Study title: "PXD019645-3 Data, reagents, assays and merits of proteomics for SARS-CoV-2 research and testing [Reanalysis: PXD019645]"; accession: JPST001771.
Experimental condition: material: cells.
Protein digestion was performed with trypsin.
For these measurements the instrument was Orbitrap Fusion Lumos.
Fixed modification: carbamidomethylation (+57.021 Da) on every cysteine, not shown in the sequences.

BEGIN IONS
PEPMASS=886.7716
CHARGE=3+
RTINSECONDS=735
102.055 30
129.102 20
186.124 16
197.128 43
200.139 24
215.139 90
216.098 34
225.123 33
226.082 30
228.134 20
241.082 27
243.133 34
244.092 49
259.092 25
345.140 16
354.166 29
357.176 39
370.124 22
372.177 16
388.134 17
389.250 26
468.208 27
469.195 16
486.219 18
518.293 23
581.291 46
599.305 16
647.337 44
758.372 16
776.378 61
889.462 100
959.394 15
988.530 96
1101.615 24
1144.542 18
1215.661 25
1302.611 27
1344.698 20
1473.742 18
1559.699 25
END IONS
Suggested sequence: ELENLLSQEEEENIVLEEENKK
Probability correct: 0.99
Mods: none
Formula: C112H184N28O46
Monoisotopic mass: 2657.2920 Da
Precursor mass error: +0.4 ppm
Backbone bonds with an ion: 14 of 21
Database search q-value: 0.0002
Measured neutral mass: 2657.293 Da
Order not shown by the fragments: E1-L2, L6-E10, N20-K22
Assignments:
- 889.462: y7+
- 988.530: y8+
- 215.139: a2+
- 776.378: y6+
- 244.092: internal EN
- 581.291: b5-H2O+
- 647.337: y5+
- 357.176: internal LEN
- 243.133: b2+
- 216.098: internal SQ
- 225.123: b2-H2O+
- 226.082: internal EN-H2O
- 102.055: a1+
- 354.166: b3-H2O+
- 468.208: b4-H2O+
- 241.082: internal EE-H2O
- 389.250: y3+
- 1215.661: y10+
- 259.092: internal EE
- 1101.615: y9+
- 200.139: internal NL-CO
- 518.293: y4+
- 370.124: internal EEE-H2O
- 228.134: internal NL
- 129.102: y1-H2O+
- 1344.698: y11+
- 486.219: b4+
- 1473.742: y12+
- 388.134: internal EEE
- 758.372: y6-H2O+
- 469.195: b4-NH3+
- 372.177: b3+
- 345.140: internal SQE
- 599.305: b5+